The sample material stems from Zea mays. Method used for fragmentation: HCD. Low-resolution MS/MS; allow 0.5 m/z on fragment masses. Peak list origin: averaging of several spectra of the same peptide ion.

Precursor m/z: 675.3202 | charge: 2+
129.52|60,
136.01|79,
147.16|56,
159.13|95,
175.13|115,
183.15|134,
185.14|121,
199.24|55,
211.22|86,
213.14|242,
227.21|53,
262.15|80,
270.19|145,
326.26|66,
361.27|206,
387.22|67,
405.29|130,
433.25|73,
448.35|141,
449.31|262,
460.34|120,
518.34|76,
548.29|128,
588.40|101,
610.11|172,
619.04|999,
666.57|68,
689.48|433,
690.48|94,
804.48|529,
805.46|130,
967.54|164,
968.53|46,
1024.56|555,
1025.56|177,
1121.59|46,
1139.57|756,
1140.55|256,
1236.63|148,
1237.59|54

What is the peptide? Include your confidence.
  LPDGYDTQVGER (very high, 99%)

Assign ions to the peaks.
175.13	y1
361.27	y3
460.34	y4
588.40	y5
689.48	y6
804.48	y7
967.54	y8
1024.56	y9
1139.57	y10
1236.63	y11
619.04	y11++
211.22	b2
326.26	b3
1121.59	y10-H2O
183.15	a2
518.34	a5
666.57	p-H2O++
690.48	y6 isotope
805.46	y7 isotope
968.53	y8 isotope
1025.56	y9 isotope
1140.55	y10 isotope
1237.59	y11 isotope

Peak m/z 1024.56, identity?
m/z 1024.56 is y9: the last 9 residues (GYDTQVGER), charge 1+.

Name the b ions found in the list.
b2 and b3.

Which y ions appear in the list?
y1, y3, y4, y5, y6, y7, y8, y9, y10 and y11.

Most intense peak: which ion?
At m/z 619.04: y11++, corresponding to the last 11 residues (PDGYDTQVGER), charge 2+.